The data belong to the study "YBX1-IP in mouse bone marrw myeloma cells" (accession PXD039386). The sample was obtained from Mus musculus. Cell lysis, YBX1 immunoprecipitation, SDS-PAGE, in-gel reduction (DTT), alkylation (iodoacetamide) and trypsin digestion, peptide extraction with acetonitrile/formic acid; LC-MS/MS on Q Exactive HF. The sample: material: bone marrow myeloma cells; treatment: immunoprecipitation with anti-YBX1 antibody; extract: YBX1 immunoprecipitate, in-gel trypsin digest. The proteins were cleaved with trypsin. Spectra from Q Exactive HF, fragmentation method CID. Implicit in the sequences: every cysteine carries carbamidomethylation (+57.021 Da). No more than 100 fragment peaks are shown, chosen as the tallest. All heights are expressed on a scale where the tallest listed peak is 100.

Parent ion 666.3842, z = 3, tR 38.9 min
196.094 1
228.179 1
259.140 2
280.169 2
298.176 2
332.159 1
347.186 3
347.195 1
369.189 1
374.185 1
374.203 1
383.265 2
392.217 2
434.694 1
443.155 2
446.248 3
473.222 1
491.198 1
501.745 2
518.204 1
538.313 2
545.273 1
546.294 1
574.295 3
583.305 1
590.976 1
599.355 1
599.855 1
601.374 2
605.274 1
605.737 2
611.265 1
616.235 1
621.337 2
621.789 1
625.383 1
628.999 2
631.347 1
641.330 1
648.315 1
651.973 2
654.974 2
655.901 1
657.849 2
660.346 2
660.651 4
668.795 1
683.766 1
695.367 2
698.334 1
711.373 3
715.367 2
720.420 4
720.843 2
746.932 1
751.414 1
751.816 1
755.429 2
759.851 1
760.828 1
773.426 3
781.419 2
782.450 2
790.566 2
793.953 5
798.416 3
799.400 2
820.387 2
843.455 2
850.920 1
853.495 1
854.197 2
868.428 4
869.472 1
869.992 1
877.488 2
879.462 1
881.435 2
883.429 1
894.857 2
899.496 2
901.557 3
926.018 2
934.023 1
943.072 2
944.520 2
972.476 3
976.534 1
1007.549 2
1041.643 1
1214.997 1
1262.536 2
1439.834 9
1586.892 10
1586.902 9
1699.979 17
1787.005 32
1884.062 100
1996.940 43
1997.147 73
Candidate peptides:
- IPSLFEIVVRPTGQLAEK (almost certain, 99%)
Mods: none; Calculated monoisotopic mass: 1996.1357 Da; Explained intensity: 58%; Bonds covered: 10 of 17; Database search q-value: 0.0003; Protein: Zinc finger CCCH domain-containing protein 4 (Zc3h4, Q6ZPZ3); Location: 578-595; Organism: Mus musculus
Interpreted peaks:
| m/z | ion |
|---|---|
| 1884.062 | y17 |
| 1997.147 | precursor |
| 1787.005 | y16 |
| 1699.979 | y15 |
| 1586.892 | y14 |
| 1439.834 | y13 |
| 793.953 | y14++ |
| 720.420 | y13++ |
| 280.169 | b3-H2O |
| 926.018 | b17++ |
| 782.450 | b7-H2O |
| 298.176 | b3 |
| 843.455 | y8 |
| 655.901 | y12++ |
| 599.855 | y11++ iso1 |
| 347.195 | y3 |
| 934.023 | y17-NH3++ |
| 599.355 | y11++ |